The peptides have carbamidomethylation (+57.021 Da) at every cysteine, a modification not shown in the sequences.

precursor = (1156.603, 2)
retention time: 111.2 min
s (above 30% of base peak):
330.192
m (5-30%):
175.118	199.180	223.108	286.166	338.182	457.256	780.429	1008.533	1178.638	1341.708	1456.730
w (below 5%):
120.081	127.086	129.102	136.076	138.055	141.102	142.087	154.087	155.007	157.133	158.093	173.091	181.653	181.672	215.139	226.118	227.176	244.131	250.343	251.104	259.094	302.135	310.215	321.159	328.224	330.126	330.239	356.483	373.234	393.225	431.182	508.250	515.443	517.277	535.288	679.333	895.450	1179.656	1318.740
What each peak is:
Y immonium 136.076
y1-NH3+ 158.093
y1+ 175.118
a2+ 199.180
b2+ 227.176
int TAE 302.135
b3-H2O+ 310.215
y2-NH3+ 321.159
b3+ 328.224
y2+ 338.182
y6+ 780.429
y7+ 895.450
y8+ 1008.533
y10+ 1178.638
y11+ 1341.708
y12+ 1456.730
Proposed peptide: ILTAEEAKDYGIIDTVLEYR (firm)
Mods: none
Bonds covered: 10 of 19
Source protein: ATP-dependent Clp protease proteolytic subunit 2 (clpP2, P9WPC3)

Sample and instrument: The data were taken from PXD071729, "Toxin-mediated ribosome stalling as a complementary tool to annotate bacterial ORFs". Sample: Mycobacterium tuberculosis H37Rv. The peptides result from digestion with trypsin. These spectra were measured on Orbitrap Eclipse.